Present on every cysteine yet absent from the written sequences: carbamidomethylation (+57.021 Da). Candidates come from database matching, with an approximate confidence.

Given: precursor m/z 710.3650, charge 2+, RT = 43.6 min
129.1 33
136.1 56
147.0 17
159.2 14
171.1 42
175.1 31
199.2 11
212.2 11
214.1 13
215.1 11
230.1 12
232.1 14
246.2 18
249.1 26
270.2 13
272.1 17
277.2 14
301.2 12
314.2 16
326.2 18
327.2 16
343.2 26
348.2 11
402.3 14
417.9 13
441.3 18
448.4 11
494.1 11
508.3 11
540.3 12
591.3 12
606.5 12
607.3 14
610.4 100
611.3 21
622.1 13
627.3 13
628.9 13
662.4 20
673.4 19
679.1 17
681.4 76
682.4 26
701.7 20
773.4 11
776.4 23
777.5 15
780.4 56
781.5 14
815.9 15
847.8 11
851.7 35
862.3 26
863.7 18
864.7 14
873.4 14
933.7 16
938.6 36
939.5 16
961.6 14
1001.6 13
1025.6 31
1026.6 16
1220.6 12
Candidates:
#1 YLAAQAEAGAIDAR [90%]
#2 GSSYSSAVAPGLPAR [5%]
Different peptides fit this precursor.
Formula: C61H98N18O21; Precursor mass error: +0.0 ppm; Backbone bonds with an ion: 8 of 13; Measured neutral mass: 1418.715 Da; Order not shown by the fragments: A6-E7, A8-D12
Identified fragments, assuming the first: 175.1 is y1, 246.2 is y2, 249.1 is a2, 277.2 is b2, 343.2 is y3-H2O, 348.2 is b3, 628.9 is y13^2, 673.4 is y7, 701.7 is precursor-H2O^2, 873.4 is y9, 1001.6 is y10

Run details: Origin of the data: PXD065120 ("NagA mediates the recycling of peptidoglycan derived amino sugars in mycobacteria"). Sample organism: Mycolicibacterium smegmatis. Experimental condition: material: whole cells; medium: Middlebrook 7H9; time: mid-exponential phase (OD600 0.8); genotype: nagA deletion mutant. Protein digestion was performed with trypsin. Spectra from Orbitrap Fusion. Fragment m/z values are accurate only to about 0.5.